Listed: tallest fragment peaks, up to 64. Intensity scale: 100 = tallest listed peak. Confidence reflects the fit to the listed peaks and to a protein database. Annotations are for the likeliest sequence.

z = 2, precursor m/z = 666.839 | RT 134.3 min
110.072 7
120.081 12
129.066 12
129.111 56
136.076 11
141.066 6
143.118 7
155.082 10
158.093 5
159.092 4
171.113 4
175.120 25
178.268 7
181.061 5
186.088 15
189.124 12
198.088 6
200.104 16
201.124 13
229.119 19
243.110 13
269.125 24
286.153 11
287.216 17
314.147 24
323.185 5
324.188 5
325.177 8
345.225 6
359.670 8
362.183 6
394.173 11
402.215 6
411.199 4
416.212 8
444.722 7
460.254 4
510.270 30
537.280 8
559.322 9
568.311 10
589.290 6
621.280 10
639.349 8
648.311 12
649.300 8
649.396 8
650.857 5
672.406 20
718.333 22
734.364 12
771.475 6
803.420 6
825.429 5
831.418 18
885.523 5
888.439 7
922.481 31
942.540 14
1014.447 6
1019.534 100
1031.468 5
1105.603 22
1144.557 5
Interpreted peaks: 1019.534 is y9; 922.481 is y8; 510.270 is y9^2; 314.147 is b4; 718.333 is int(PPWAHE); 200.104 is b3; 243.110 is int(GAN); 129.066 is b2; 189.124 is y2; 734.364 is int(PWAHEI); 394.173 is b5-NH3; 286.153 is a4; 568.311 is y5; 621.280 is int(PWAHE); 639.349 is y6; 110.072 is Imm-H; 589.290 is int(PPWAH); 1014.447 is b10-NH3; 1144.557 is b11; 825.429 is y7; 1031.468 is b10; 411.199 is b5; 159.092 is Imm-W; 171.113 is y2-H2O
Peptide call: AGANPPWAHEIGL (high, 99%)
Modifications: none
Calculated monoisotopic mass: 1331.6622 Da
Share of listed intensity explained: 45%
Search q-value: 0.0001
Protein's organism: Rhizobium etli
Order taken from the database: A1-G2, H9-E10, G12-L13

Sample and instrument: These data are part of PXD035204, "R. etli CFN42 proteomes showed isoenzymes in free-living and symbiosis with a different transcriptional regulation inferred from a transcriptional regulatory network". Sample species: Rhizobium etli CFN 42. Sample details: strain: CFN42; material: free-living cells; setting: free-living culture; time: 6 h growth; medium: minimal medium with ammonium chloride and succinate. Enzyme used for proteolysis: trypsin. For these measurements the instrument was LTQ and fragmentation was done by HCD.